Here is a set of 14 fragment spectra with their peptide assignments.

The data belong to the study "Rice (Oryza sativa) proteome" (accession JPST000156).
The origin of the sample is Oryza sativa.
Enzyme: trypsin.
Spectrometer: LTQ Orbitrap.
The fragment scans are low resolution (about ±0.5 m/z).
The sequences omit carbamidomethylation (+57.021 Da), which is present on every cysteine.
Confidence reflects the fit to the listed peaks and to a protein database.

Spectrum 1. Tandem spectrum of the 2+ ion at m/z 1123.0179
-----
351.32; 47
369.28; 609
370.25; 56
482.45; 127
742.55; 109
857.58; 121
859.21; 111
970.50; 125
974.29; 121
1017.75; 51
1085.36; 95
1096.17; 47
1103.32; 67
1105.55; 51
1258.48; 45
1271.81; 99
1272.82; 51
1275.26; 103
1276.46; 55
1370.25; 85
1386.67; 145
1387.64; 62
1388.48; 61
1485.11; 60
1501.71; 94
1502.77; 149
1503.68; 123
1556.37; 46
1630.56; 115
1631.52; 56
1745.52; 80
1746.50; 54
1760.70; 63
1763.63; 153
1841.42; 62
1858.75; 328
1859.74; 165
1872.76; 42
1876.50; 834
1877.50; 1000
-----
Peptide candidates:
1. WGELEEDDEGDLDFLLPPR, secure, 99%
Modifications: none | Theoretical neutral mass: 2244.0223 Da | Mass error: -0.5 ppm | Protein: Eukaryotic translation initiation factor 3 subunit G (Os02g0788400, A3AC46)
Matched peaks: b16 isotope = 1877.50 | b16 = 1876.50 | y3 = 369.28 | b16-H2O = 1858.75 | b16-H2O isotope = 1859.74 | b15 = 1763.63 | y12 = 1386.67 | y4 = 482.45 | y8 = 970.50 | y7 = 857.58 | b8 = 974.29 | y14 = 1630.56 | b7 = 859.21 | y6 = 742.55 | b11 = 1275.26 | y11 = 1271.81 | b9-H2O or y9 = 1085.36 | y13 = 1501.71 | b15-H2O = 1745.52 | b9 = 1103.32 | y12 isotope = 1387.64 | y14 isotope = 1631.52 | y3 isotope = 370.25 | b15-H2O isotope = 1746.50 | y11 isotope = 1272.82 | y3-H2O = 351.32 | y16 = 1872.76

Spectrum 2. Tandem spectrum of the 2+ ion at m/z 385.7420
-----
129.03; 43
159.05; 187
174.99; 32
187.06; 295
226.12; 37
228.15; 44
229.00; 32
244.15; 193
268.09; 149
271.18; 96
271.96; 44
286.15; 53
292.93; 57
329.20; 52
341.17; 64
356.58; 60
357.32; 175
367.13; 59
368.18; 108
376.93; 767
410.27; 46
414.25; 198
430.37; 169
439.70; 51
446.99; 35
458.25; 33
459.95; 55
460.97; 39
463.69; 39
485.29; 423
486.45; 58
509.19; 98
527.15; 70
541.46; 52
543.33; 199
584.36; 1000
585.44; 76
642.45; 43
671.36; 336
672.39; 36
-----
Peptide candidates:
1. VSVAGIPK, secure, 99%
Modifications: none | Theoretical neutral mass: 769.4698 Da | Mass error: -0.4 ppm | Protein: ATP-dependent 6-phosphofructokinase (PFK, A0A0N7KL42)
Matched peaks: y6 = 584.36 | p-H2O^2+ = 376.93 | y5 = 485.29 | y7 = 671.36 | b2 = 187.06 | y4 or b5 = 414.25 | y2 = 244.15 | a2 = 159.05 | y3 = 357.32 | b3-H2O = 268.09 | b6-H2O = 509.19 | y6 isotope = 585.44 | y5 isotope = 486.45 | b3 = 286.15 | a4 = 329.20 | y1-H2O = 129.03 | y2-H2O = 226.12 | y7 isotope = 672.39

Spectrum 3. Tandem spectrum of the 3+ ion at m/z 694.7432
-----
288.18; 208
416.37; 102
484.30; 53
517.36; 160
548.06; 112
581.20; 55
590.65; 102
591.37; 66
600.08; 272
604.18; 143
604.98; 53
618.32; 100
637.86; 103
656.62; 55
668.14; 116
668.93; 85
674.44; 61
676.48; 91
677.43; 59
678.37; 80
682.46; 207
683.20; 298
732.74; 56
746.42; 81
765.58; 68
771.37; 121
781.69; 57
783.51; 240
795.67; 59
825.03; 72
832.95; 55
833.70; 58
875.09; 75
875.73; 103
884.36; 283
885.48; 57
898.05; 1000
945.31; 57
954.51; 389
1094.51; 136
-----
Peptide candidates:
1. ISSIKEIIPLLEQTTQLR, secure, 99%
Modifications: none | Theoretical neutral mass: 2081.2096 Da | Mass error: -0.9 ppm | Protein: 60 kDa chaperonin alpha subunit (LOC_Os03g64210, Q7X9A7)
Matched peaks: y15^2+ or b16^2+ = 898.05 | b17^2+ = 954.51 | b8 = 884.36 | y10^2+ = 600.08 | b14^2+ = 783.51 | y2 or b3 = 288.18 | y4 = 517.36 | b11^2+ = 604.18 | b10 = 1094.51 | b7 = 771.37 | b10^2+ = 548.06 | y3 = 416.37 | y5 = 618.32 | y6 = 746.42 | b15-H2O^2+ = 825.03 | b8 isotope = 885.48 | y11^2+ = 656.62

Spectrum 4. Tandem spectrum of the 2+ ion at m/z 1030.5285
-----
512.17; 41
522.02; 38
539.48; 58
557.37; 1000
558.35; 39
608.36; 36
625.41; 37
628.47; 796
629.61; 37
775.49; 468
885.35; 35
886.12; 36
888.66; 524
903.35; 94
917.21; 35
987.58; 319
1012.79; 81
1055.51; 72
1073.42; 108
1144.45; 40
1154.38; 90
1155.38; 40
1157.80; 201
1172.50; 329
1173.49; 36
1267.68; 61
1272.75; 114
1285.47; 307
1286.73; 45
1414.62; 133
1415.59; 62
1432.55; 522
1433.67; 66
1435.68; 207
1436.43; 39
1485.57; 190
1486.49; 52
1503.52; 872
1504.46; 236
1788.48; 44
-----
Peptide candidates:
1. YGQYLYDGLVLFAPSTPR, secure, 99%
Modifications: none | Theoretical neutral mass: 2059.0415 Da | Mass error: +0.5 ppm
Matched peaks: y5 = 557.37 | b13 = 1503.52 | y6 = 628.47 | y8 = 888.66 | b12 = 1432.55 | y7 = 775.49 | b10 = 1172.50 | y9 = 987.58 | b11 = 1285.47 | b13 isotope = 1504.46 | y13 = 1435.68 | y11 = 1157.80 | b13-H2O = 1485.57 | b12-H2O = 1414.62 | y12 = 1272.75 | b9 = 1073.42 | b7 = 903.35 | b10-H2O = 1154.38 | b9-H2O = 1055.51 | b12 isotope = 1433.67 | b11-H2O = 1267.68 | y5-H2O = 539.48 | b13-H2O isotope = 1486.49 | b4 = 512.17 | a10 = 1144.45 | y5 isotope = 558.35 | b5 = 625.41 | y6 isotope = 629.61 | b5-NH3 = 608.36 | b10 isotope = 1173.49 | b7-H2O = 885.35

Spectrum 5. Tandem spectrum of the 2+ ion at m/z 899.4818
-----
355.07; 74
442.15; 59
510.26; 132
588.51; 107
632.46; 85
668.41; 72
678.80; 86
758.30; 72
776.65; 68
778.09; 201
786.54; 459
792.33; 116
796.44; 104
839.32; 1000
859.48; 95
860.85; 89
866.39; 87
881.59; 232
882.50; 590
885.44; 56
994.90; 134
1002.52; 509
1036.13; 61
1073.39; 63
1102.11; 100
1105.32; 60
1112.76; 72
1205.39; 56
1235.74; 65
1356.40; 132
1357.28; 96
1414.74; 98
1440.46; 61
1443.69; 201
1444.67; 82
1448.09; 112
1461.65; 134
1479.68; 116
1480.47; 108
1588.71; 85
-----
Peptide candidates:
1. LLQSPEQPICSIIGSR, secure, 99%
Modifications: only the fixed ones | Theoretical neutral mass: 1796.9455 Da | Mass error: +2.0 ppm
Matched peaks: y9 = 1002.52 | y14^2+ = 786.54 | y13 = 1443.69 | b13-H2O = 1461.65 | y7 = 792.33 | b13 = 1479.68 | b7 = 796.44 | y12^2+ = 678.80 | y6 = 632.46 | y13 isotope = 1444.67 | b3 = 355.07 | b6 = 668.41 | b11-H2O = 1235.74 | b4 = 442.15

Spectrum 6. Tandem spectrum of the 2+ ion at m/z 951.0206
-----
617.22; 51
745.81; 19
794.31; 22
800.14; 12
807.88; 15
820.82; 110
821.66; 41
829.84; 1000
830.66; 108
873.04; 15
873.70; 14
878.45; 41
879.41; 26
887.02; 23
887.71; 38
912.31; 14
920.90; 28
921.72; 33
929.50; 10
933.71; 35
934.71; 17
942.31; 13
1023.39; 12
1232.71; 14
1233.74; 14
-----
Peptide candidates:
1. KDAPAGEKPEPVRTHLR, probable, 90%
Modifications: none | Theoretical neutral mass: 1900.0279 Da | Mass error: -0.7 ppm
Matched peaks: y15^2+ = 829.84 | y15-H2O^2+ or y15-NH3^2+ = 820.82 | y7 = 878.45 | y7 isotope = 879.41 | y16^2+ = 887.02

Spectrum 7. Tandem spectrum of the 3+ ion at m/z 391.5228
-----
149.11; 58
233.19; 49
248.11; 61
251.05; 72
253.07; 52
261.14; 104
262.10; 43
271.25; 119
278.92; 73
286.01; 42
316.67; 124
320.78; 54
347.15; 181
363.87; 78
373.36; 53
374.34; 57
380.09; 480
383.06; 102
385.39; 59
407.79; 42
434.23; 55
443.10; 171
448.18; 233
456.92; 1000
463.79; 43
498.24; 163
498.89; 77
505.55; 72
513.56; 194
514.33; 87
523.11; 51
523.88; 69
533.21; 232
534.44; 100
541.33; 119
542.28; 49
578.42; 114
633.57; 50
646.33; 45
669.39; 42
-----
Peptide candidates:
1. CQDHVWVTK, secure, 99%
Modifications: only the fixed ones | Theoretical neutral mass: 1171.5444 Da | Mass error: +1.8 ppm
Matched peaks: y4 = 533.21 | b8^2+ = 513.56 | y3 = 347.15 | y7^2+ = 443.10 | y5^2+ = 316.67 | b4^2+ = 271.25 | b4 = 541.33 | a2 = 261.14 | y2 = 248.11 | b5^2+ = 320.78 | b4-H2O = 523.11 | b4 isotope = 542.28

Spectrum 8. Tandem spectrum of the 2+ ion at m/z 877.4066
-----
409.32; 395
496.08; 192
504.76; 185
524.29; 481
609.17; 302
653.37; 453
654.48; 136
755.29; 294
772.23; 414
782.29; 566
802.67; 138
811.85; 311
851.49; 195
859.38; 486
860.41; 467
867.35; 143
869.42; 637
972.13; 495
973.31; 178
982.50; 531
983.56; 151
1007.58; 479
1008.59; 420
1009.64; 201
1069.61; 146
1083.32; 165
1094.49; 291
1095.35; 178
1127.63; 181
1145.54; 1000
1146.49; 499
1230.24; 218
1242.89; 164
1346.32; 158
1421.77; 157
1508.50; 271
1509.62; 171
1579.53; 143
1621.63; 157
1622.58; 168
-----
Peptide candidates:
1. GFQYIYLSEEDYAR, secure, 99%
Modifications: none | Theoretical neutral mass: 1752.7995 Da | Mass error: -0.5 ppm | Protein: Acetyl-CoA carboxylase 2 (ACC2, B9FK36)
Matched peaks: y9 = 1145.54 | y7 = 869.42 | y6 = 782.29 | y8 = 982.50 | y9 isotope = 1146.49 | y4 = 524.29 | y5 = 653.37 | b6 = 772.23 | y3 = 409.32 | b5 = 609.17 | b6-NH3 = 755.29 | b12 = 1508.50 | b4 = 496.08 | b12 isotope = 1509.62 | b9-H2O = 1083.32 | y11 = 1421.77 | y8 isotope = 983.56 | b7-H2O = 867.35 | b13 = 1579.53 | y5 isotope = 654.48

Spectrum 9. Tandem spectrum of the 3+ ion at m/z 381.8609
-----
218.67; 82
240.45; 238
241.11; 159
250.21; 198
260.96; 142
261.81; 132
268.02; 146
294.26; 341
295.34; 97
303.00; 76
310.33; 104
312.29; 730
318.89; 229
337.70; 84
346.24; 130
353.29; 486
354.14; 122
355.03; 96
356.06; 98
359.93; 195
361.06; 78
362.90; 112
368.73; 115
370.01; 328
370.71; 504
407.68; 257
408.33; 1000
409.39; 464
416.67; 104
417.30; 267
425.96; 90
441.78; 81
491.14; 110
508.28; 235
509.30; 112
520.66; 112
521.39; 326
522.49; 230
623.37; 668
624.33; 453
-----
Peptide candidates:
1. DKTYDLNFK, probable, 95%
Modifications: none | Theoretical neutral mass: 1142.5608 Da | Mass error: +0.1 ppm
Matched peaks: y3 = 408.33 | b5^2+ = 312.29 | b5 = 623.37 | y2 = 294.26 | y4 = 521.39 | b4 = 508.28 | y5^2+ = 318.89 | b6-H2O^2+ = 359.93 | b6^2+ = 368.73 | b7^2+ = 425.96

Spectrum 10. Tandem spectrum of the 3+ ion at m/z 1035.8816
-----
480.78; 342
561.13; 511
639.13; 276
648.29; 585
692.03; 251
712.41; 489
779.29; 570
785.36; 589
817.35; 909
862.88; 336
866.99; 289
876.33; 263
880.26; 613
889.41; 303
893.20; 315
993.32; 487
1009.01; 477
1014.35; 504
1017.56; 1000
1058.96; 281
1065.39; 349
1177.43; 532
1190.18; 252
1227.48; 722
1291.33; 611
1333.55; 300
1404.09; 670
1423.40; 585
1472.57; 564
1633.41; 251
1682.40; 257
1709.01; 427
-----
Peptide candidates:
1. FQTDIEAGQVGINVPIPVPLPFFSFTGSK, probable, 90%
Modifications: none | Theoretical neutral mass: 3104.6223 Da | Mass error: +0.2 ppm
Matched peaks: y9 = 1017.56 | y15^2+ = 817.35 | y11 = 1227.48 | b15^2+ = 785.36 | y13 = 1423.40 | b14 = 1472.57 | y13^2+ = 712.41 | y19^2+ = 1009.01 | y16^2+ = 866.99 | y20^2+ = 1058.96

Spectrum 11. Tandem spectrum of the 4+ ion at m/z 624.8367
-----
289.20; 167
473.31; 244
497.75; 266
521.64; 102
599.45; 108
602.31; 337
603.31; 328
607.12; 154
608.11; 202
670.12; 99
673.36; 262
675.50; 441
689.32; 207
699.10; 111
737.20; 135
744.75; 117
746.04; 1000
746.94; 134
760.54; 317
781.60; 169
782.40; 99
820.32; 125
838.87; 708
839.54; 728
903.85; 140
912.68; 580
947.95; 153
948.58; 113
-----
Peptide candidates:
1. IQHSTVLYLNHAIADFAEALAAK, probable, 90%
Modifications: none | Theoretical neutral mass: 2495.3173 Da | Mass error: +0.2 ppm
Matched peaks: b13^2+ = 746.04 | b15^2+ = 838.87 | b16^2+ = 912.68 | b18^3+ = 675.50 | y6 = 602.31 | b21^3+ = 760.54 | b13^3+ = 497.75 | y7 = 673.36 | y5 = 473.31 | b12^2+ = 689.32 | b14^2+ = 781.60 | y3 = 289.20 | b17^2+ = 947.95 | y8 = 820.32 | b19^3+ = 699.10 | b14^3+ = 521.64

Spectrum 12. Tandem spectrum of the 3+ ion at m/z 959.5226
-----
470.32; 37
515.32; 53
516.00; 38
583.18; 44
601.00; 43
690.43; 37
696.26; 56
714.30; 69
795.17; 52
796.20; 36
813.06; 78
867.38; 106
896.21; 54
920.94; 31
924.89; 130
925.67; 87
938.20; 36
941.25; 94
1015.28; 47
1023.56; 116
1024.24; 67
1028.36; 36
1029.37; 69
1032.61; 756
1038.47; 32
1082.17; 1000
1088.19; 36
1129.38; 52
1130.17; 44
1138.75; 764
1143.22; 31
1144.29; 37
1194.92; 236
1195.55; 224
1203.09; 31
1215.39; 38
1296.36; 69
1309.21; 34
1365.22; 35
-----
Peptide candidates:
1. ATSDLLLVQSDLYTLVDGFVIRNPAR, probable, 90%
Modifications: none | Theoretical neutral mass: 2875.5444 Da | Mass error: +0.6 ppm | Protein: UTP--glucose-1-phosphate uridylyltransferase (Os09g0553200, A0A8J8Y9S8)
Matched peaks: y19^2+ = 1082.17 | y20^2+ = 1138.75 | y18^2+ = 1032.61 | y21^2+ = 1194.92 | y16^2+ = 924.89 | y18-H2O^2+ = 1023.56 | b9 = 941.25 | b8 = 813.06 | b7 = 714.30 | y9 = 1029.37 | b7-H2O = 696.26 | b8-H2O = 795.17 | b6-H2O = 583.18 | b6 = 601.00 | y10 = 1144.29 | b10 = 1028.36 | y23^2+ = 1309.21 | b11 = 1143.22

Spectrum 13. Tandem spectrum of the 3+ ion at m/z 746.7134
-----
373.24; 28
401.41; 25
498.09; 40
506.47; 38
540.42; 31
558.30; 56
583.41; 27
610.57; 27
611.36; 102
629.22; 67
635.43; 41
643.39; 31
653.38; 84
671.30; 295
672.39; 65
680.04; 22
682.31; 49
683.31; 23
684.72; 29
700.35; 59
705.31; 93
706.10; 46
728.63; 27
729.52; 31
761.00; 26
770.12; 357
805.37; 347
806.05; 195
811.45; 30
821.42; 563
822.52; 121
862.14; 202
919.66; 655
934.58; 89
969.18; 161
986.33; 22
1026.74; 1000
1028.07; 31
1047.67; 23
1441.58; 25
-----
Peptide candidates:
1. SVDVDLAEDISEAALVAEVHR, probable, 90%
Modifications: none | Theoretical neutral mass: 2237.1176 Da | Mass error: +0.4 ppm
Matched peaks: y19^2+ = 1026.74 | y17^2+ = 919.66 | y14^2+ = 770.12 | y15^2+ = 805.37 | y16^2+ = 862.14 | y18^2+ = 969.18 | y5 = 611.36 | y13^2+ = 705.31 | b6 = 629.22 | b7 = 700.35 | b7-H2O = 682.31 | b5-H2O = 498.09 | y4 = 540.42 | b8-H2O = 811.45 | a4 = 373.24 | y14-H2O^2+ = 761.00 | b4 = 401.41 | b7-H2O isotope = 683.31

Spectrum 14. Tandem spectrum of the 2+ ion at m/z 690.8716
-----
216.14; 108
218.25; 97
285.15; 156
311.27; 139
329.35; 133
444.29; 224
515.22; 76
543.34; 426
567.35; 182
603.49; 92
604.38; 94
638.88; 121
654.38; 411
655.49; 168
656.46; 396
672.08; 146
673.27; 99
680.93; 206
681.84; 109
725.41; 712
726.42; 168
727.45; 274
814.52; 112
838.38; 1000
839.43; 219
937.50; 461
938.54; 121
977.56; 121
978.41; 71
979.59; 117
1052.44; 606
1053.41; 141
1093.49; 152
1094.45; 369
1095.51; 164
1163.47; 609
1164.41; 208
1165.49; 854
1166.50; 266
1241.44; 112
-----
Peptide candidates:
1. SKLDVLASYADAK, secure, 99%
Modifications: none | Theoretical neutral mass: 1379.7296 Da | Mass error: -0.7 ppm
Matched peaks: y8 = 838.38 | y11 = 1165.49 | y7 = 725.41 | b11 = 1163.47 | y10 = 1052.44 | y9 = 937.50 | b5 = 543.34 | y6 = 654.38 | b6 = 656.46 | b7 = 727.45 | y11 isotope = 1166.50 | b4 = 444.29 | y8 isotope = 839.43 | b11 isotope = 1164.41 | y5 = 567.35 | y6 isotope = 655.49 | y7 isotope = 726.42 | y10 isotope = 1053.41 | b3-H2O = 311.27 | b3 = 329.35 | b9 = 977.56 | y9 isotope = 938.54 | b8 = 814.52 | b2 = 216.14 | y2 = 218.25 | a5 = 515.22 | b9 isotope = 978.41